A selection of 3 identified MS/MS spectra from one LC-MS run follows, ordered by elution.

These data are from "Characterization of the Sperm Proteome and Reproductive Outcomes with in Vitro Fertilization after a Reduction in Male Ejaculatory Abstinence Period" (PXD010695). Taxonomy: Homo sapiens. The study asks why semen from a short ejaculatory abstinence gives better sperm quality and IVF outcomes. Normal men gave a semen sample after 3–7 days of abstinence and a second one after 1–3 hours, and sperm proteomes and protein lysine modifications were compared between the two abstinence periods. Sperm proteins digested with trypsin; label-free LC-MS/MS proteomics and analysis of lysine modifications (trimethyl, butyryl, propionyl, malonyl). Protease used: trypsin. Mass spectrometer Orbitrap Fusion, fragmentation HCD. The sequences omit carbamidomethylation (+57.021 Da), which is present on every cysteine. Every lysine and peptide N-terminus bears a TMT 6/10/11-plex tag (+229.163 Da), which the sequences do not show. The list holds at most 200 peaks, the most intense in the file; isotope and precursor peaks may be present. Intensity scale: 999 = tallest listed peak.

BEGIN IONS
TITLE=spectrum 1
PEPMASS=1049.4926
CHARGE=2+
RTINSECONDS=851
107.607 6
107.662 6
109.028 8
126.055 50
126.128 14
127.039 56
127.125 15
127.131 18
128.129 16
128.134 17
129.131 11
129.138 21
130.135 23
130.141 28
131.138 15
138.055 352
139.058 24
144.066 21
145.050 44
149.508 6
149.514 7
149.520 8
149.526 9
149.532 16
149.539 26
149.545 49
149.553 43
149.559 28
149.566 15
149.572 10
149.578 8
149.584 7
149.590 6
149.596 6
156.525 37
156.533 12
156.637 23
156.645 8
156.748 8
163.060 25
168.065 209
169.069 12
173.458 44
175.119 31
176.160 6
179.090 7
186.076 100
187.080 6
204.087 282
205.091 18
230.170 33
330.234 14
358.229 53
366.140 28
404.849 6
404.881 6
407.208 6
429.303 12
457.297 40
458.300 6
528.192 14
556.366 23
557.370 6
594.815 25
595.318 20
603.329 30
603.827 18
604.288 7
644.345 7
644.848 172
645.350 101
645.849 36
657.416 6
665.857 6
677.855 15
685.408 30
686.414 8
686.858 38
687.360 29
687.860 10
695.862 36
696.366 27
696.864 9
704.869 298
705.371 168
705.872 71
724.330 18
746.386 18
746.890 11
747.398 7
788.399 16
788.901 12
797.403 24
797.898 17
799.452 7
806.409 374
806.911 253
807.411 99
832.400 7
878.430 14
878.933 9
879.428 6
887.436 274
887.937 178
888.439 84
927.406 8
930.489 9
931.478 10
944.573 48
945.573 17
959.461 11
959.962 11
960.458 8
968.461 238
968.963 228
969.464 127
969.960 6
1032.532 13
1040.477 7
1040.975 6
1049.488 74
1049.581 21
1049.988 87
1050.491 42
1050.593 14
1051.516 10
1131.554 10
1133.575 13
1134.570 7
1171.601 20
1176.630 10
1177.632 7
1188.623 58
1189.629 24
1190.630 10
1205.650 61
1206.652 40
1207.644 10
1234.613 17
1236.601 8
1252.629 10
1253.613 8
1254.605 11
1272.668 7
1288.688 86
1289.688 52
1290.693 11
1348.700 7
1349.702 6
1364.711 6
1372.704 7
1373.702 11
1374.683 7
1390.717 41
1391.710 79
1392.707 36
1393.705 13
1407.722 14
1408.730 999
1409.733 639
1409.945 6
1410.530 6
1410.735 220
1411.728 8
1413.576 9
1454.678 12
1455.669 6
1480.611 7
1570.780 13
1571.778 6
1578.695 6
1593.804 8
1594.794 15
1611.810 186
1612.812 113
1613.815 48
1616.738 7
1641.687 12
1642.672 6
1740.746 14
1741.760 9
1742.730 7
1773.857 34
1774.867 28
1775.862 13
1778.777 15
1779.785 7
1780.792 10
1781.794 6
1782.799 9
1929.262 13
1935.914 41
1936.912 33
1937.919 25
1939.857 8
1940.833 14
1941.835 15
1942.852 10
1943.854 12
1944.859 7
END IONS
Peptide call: QVVEN[+892.3172]MTR, fairly confident, 90%
Error: +4.6 ppm
Explained intensity: 74%
From protein: Lysosomal alpha-glucosidase (GAA, P10253)
Labelled peaks:
* 175.119 = y1
* 358.229 = b1
* 457.297 = b2
* 556.366 = b3
* 685.408 = b4
* 330.234 = a1
* 429.303 = a2
* 657.416 = a4
* 138.055 = HexNAc fragment oxonium
* 144.066 = HexNAc fragment oxonium
* 168.065 = HexNAc-2H2O oxonium
* 186.076 = HexNAc-H2O oxonium
* 204.087 = HexNAc oxonium
* 366.140 = HexHexNAc oxonium
* 528.192 = Hex2HexNAc oxonium
* 603.329 = Y0²⁺
* 704.869 = Y1²⁺
* 806.409 = Y2²⁺
* 887.436 = Y3²⁺
* 968.461 = Y4²⁺
* 1205.650 = Y0
* 1408.730 = Y1
* 1611.810 = Y2
* 1773.857 = Y3
* 1935.914 = Y4
* 1049.488 = p²⁺
* 230.170 = intact tag
* 126.128 = tag reporter
* 127.125 = tag reporter
* 127.131 = tag reporter
* 128.129 = tag reporter
* 128.134 = tag reporter
* 129.131 = tag reporter
* 129.138 = tag reporter
* 130.135 = tag reporter
* 130.141 = tag reporter
* 131.138 = tag reporter
* 139.058 = HexNAc fragment oxonium+i
* 169.069 = HexNAc-2H2O oxonium+i
* 187.080 = HexNAc-H2O oxonium+i
* 205.091 = HexNAc oxonium+i
* 458.300 = b2+i
* 557.370 = b3+i
* 603.827 = Y0²⁺+i
* 686.414 = b4+i
* 705.371 = Y1²⁺+i
* 705.872 = Y1²⁺+2i
* 806.911 = Y2²⁺+i
* 807.411 = Y2²⁺+2i
* 887.937 = Y3²⁺+i
* 888.439 = Y3²⁺+2i
* 968.963 = Y4²⁺+i
* 969.464 = Y4²⁺+2i
* 969.960 = Y4²⁺+3i
* 1049.988 = p²⁺+i
* 1050.491 = p²⁺+2i
* 1206.652 = Y0+i
* 1409.733 = Y1+i
* 1410.735 = Y1+2i
* 1411.728 = Y1+3i
* 1612.812 = Y2+i
* 1613.815 = Y2+2i
* 1774.867 = Y3+i
* 1775.862 = Y3+2i
* 1936.912 = Y4+i
* 1937.919 = Y4+2i

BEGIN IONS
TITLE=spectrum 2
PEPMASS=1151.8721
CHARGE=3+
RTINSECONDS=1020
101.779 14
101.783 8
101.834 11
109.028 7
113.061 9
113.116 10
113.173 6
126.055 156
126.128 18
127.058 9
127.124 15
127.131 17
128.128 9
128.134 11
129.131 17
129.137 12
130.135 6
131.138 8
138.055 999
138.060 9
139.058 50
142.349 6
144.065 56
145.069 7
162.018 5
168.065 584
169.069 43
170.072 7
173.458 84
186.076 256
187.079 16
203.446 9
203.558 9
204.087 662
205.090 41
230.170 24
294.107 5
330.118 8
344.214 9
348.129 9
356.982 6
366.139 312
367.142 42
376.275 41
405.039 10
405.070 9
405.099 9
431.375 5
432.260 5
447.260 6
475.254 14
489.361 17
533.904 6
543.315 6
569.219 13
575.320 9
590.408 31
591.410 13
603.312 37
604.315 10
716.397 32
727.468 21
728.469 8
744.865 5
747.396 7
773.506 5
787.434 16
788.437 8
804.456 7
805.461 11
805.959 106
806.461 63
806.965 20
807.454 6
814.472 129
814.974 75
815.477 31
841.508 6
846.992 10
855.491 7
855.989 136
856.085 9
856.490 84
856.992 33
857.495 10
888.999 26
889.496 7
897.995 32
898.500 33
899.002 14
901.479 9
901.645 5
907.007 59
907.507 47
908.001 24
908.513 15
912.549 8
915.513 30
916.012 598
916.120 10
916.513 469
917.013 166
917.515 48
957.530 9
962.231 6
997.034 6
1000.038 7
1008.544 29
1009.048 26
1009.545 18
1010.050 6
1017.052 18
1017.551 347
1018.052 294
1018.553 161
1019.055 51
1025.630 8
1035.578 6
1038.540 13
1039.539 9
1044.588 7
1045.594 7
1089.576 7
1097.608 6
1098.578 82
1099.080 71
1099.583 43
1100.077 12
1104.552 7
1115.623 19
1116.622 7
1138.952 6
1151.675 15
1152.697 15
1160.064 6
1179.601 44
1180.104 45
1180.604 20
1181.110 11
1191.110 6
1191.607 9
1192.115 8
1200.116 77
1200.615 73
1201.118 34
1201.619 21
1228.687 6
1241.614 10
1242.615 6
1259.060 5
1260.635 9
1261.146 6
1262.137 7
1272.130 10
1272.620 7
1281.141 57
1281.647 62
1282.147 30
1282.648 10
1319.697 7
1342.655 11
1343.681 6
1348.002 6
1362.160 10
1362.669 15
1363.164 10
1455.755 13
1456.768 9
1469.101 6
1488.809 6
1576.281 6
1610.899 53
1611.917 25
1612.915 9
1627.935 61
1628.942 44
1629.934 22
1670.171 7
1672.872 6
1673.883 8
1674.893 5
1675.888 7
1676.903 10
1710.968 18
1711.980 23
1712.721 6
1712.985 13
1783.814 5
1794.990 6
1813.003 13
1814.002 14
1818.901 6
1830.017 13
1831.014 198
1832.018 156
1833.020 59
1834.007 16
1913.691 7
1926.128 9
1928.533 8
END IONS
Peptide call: NMQIAN[+1825.6610]HTLK, fairly confident, 90%
Error: +1.5 ppm
Explained intensity: 74%
From protein: Angiotensin-converting enzyme (ACE, P12821)
Labelled peaks:
* 376.275 = y1
* 489.361 = y2
* 590.408 = y3
* 727.468 = y4
* 475.254 = b2
* 603.312 = b3
* 716.397 = b4
* 787.434 = b5
* 1038.540 = b7
* 138.055 = HexNAc fragment oxonium
* 144.065 = HexNAc fragment oxonium
* 168.065 = HexNAc-2H2O oxonium
* 186.076 = HexNAc-H2O oxonium
* 204.087 = HexNAc oxonium
* 366.139 = HexHexNAc oxonium
* 814.472 = Y0²⁺
* 916.012 = Y1²⁺
* 1017.551 = Y2²⁺
* 1098.578 = Y3²⁺
* 1179.601 = Y4²⁺
* 1627.935 = Y0
* 1831.014 = Y1
* 230.170 = intact tag
* 126.128 = tag reporter
* 127.124 = tag reporter
* 127.131 = tag reporter
* 128.128 = tag reporter
* 128.134 = tag reporter
* 129.131 = tag reporter
* 129.137 = tag reporter
* 130.135 = tag reporter
* 131.138 = tag reporter
* 139.058 = HexNAc fragment oxonium+i
* 145.069 = HexNAc fragment oxonium+i
* 169.069 = HexNAc-2H2O oxonium+i
* 170.072 = HexNAc-2H2O oxonium+2i
* 187.079 = HexNAc-H2O oxonium+i
* 205.090 = HexNAc oxonium+i
* 367.142 = HexHexNAc oxonium+i
* 591.410 = y3+i
* 604.315 = b3+i
* 728.469 = y4+i
* 788.437 = b5+i
* 814.974 = Y0²⁺+i
* 815.477 = Y0²⁺+2i
* 916.513 = Y1²⁺+i
* 917.013 = Y1²⁺+2i
* 917.515 = Y1²⁺+3i
* 1018.052 = Y2²⁺+i
* 1018.553 = Y2²⁺+2i
* 1019.055 = Y2²⁺+3i
* 1039.539 = b7+i
* 1099.080 = Y3²⁺+i
* 1099.583 = Y3²⁺+2i
* 1100.077 = Y3²⁺+3i
* 1180.104 = Y4²⁺+i
* 1180.604 = Y4²⁺+2i
* 1181.110 = Y4²⁺+3i
* 1628.942 = Y0+i
* 1629.934 = Y0+2i
* 1832.018 = Y1+i
* 1833.020 = Y1+2i

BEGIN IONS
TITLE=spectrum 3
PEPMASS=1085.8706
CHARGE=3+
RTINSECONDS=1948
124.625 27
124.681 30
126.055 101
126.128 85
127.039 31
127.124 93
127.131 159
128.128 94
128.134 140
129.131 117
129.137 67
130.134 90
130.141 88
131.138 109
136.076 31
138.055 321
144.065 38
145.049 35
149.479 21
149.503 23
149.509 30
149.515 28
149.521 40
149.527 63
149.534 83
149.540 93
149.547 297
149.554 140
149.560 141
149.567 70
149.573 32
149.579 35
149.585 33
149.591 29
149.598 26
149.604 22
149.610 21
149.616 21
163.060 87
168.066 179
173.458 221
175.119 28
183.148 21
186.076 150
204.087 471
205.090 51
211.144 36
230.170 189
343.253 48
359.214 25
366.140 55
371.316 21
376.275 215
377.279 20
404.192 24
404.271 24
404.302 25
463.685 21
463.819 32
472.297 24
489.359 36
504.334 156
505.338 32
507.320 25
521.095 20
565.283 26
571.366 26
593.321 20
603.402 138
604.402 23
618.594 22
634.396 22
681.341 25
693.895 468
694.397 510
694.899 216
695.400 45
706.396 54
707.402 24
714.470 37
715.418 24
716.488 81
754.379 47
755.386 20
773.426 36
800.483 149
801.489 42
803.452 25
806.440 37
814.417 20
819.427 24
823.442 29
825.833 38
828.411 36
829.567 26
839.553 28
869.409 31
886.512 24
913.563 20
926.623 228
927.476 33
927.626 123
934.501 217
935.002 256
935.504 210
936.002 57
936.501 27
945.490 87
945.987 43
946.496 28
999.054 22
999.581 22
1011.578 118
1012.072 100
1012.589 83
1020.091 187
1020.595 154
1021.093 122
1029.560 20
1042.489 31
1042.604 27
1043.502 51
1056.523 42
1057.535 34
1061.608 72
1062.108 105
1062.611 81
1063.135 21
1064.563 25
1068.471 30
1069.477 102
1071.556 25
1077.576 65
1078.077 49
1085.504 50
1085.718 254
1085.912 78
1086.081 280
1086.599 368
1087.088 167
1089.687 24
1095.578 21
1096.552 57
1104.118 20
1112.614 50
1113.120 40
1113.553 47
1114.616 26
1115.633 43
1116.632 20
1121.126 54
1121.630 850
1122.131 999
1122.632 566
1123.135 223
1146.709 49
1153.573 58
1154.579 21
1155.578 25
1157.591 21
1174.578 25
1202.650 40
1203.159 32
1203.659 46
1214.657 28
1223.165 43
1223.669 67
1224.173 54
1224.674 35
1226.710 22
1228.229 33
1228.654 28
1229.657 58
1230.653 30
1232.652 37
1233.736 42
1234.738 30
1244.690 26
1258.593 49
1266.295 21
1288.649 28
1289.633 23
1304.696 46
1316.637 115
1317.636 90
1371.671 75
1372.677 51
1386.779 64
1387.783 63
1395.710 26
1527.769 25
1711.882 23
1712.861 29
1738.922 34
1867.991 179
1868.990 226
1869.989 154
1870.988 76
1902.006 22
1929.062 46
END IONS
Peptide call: IYN[+1216.4229]WSGYPLLVQK, fairly confident, 90%
Error: +0.4 ppm
Explained intensity: 42%
From protein: Phospholipase B-like 1 (PLBD1, Q6P4A8)
Labelled peaks:
* 376.275 = y1
* 504.334 = y2
* 603.402 = y3
* 716.488 = y4
* 829.567 = y5
* 926.623 = y6
* 463.819 = y6²⁺
* 1146.709 = y8
* 1233.736 = y9
* 343.253 = b1
* 806.440 = b4
* 1113.553 = b7
* 138.055 = HexNAc fragment oxonium
* 144.065 = HexNAc fragment oxonium
* 168.066 = HexNAc-2H2O oxonium
* 186.076 = HexNAc-H2O oxonium
* 204.087 = HexNAc oxonium
* 366.140 = HexHexNAc oxonium
* 1020.091 = Y0²⁺
* 1121.630 = Y1²⁺
* 1223.165 = Y2²⁺
* 136.076 = Y immonium
* 230.170 = intact tag
* 126.128 = tag reporter
* 127.124 = tag reporter
* 127.131 = tag reporter
* 128.128 = tag reporter
* 128.134 = tag reporter
* 129.131 = tag reporter
* 129.137 = tag reporter
* 130.134 = tag reporter
* 130.141 = tag reporter
* 131.138 = tag reporter
* 205.090 = HexNAc oxonium+i
* 377.279 = y1+i
* 505.338 = y2+i
* 604.402 = y3+i
* 927.626 = y6+i
* 1020.595 = Y0²⁺+i
* 1021.093 = Y0²⁺+2i
* 1122.131 = Y1²⁺+i
* 1122.632 = Y1²⁺+2i
* 1123.135 = Y1²⁺+3i
* 1223.669 = Y2²⁺+i
* 1224.173 = Y2²⁺+2i
* 1224.674 = Y2²⁺+3i
* 1234.738 = y9+i